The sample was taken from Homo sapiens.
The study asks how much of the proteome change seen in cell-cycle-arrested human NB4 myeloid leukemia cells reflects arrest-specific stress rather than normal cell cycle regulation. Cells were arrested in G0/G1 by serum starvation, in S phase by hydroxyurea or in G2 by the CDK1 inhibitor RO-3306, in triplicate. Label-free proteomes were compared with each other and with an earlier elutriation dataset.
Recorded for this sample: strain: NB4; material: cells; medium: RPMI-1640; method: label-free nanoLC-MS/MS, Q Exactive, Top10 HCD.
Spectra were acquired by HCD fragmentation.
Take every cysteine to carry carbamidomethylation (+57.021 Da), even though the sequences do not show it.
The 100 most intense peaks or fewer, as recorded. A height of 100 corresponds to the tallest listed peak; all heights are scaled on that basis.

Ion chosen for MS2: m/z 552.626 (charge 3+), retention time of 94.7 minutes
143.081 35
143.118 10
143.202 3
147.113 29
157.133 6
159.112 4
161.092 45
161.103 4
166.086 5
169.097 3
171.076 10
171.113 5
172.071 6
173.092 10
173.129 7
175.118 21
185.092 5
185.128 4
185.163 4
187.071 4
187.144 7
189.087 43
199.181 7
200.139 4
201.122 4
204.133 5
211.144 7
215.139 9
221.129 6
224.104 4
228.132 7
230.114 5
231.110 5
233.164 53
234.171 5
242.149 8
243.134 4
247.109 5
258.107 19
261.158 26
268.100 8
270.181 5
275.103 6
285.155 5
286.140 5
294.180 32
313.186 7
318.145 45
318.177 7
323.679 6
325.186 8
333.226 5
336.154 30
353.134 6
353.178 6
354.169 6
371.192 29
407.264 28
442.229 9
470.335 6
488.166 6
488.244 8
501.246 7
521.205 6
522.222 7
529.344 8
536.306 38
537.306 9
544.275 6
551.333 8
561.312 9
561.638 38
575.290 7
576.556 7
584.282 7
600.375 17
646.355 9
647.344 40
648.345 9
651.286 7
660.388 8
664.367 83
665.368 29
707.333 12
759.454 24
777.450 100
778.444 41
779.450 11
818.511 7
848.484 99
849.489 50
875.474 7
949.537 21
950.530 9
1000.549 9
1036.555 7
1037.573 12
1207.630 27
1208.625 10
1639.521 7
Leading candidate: STFIGNSTAIQELFK
Certainty: 0.99
Runners-up: none
Mods: none
Elemental formula: C75H118N18O24
Calculated mass: 1654.8566 Da
Cleavages seen: 12 of 14
Peak assignments:
int(IG-CO)	143.118
y(1)	147.113
int(AI-CO)	157.133
a(2)	161.092
b(2)-H2O	171.076
int(IG)	171.113
int(GN)	172.071
int(TA)	173.092
int(AI)	185.128
b(2)	189.087
y(3)++	204.133
int(EL-CO)	215.139
int(QE-CO)	230.114
int(FI-CO)	233.164
int(IQ)	242.149
int(EL)	243.134
int(QE)	258.107
int(FI)	261.158
int(IGN)	285.155
y(2)	294.180
int(AIQ)	313.186
b(3)-H2O	318.145
y(5)-H2O++	323.679
b(3)	336.154
int(IQE-H2O)	353.178
int(IQE)	371.192
y(3)	407.264
int(AIQE)	442.229
b(5)-H2O	488.244
y(4)	536.306
y(4) isotope	537.306
y(5)-H2O	646.355
y(5)-NH3	647.344
y(5)-NH3 isotope	648.345
y(5)	664.367
y(5) isotope	665.368
b(7)	707.333
y(6)	777.450
y(7)	848.484
y(7) isotope	849.489
y(8)	949.537
y(9)	1036.555
y(11)	1207.630
y(11) isotope	1208.625